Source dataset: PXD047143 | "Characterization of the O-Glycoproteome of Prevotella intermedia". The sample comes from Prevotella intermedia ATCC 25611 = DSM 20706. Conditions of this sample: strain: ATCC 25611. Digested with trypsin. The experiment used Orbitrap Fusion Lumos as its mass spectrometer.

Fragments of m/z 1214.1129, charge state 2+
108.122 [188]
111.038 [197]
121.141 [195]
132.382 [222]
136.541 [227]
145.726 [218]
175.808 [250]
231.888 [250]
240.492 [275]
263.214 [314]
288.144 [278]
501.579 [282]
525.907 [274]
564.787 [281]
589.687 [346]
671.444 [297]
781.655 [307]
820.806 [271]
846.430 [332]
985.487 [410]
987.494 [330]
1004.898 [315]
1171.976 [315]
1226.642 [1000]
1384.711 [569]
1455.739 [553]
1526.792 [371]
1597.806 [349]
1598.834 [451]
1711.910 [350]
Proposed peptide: NNATTSQIAAASAPIGGDVAENAKR, 60%; another sequence or form, 40%
Peak identities:
  1226.642 y12
  1384.711 y14
  1455.739 y15
  1526.792 y16
  1597.806 y17